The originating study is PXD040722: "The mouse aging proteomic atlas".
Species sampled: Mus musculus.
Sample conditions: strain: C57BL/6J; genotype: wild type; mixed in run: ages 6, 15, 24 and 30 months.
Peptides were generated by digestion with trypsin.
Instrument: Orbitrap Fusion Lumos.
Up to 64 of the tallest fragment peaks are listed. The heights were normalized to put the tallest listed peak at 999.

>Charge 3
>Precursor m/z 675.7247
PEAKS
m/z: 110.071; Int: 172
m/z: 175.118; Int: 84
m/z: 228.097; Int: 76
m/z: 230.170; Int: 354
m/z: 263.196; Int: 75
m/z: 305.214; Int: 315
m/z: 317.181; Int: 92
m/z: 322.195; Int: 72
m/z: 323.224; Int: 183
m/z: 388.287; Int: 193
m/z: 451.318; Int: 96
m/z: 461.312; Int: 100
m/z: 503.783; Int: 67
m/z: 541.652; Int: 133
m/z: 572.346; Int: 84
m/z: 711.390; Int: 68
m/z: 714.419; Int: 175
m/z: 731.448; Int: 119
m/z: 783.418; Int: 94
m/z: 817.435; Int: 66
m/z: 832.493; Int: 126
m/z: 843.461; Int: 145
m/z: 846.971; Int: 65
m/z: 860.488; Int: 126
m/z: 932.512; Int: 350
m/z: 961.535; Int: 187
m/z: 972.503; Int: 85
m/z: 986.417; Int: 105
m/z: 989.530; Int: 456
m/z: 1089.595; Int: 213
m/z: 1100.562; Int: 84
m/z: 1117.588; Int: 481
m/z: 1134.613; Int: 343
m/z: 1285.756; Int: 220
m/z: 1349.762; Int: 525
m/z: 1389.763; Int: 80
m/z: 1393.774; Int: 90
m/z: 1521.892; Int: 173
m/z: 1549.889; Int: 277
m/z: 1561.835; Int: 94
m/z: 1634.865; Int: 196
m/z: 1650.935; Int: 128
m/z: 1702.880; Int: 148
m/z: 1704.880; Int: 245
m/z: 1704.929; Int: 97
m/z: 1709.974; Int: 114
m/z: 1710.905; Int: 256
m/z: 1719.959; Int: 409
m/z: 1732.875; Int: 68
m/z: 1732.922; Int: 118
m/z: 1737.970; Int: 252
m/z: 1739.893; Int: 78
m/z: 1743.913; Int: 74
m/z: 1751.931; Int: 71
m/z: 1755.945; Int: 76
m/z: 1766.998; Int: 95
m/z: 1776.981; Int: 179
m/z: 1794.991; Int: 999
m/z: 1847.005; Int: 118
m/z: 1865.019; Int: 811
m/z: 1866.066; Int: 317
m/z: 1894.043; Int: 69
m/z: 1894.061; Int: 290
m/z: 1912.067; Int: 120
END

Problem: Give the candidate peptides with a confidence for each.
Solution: (tmtpro)-RQAAEEQK(tmtpro)TSGVL
Probability correct: 0.99

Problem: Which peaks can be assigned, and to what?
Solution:
b_1	461.312
b_4	731.448
b_5	860.488
b_6	989.530
b_7	1117.588
b_8	1549.889
b_9	1650.935
b_10	1737.970
b_11	1794.991
b_12	1894.061
b_2-NH3	572.346
b_3-NH3++	322.195
b_4-NH3	714.419
b_5-NH3	843.461
b_6-NH3	972.503
b_7-NH3	1100.562
b_10-H2O	1719.959
b_11-H2O	1776.981
a_5	832.493
a_6	961.535
a_7	1089.595
a_8	1521.892
a_10	1709.974
a_11	1766.998
a_12	1866.066
tag ion	305.214

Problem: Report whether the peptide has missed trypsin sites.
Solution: 2 missed: after R1 and K8.

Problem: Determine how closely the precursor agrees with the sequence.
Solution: The m/z calculates to 675.7243, so the error is +0.6 ppm.

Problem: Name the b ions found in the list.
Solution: b1, b4, b5, b6, b7, b8, b9, b10, b11 and b12.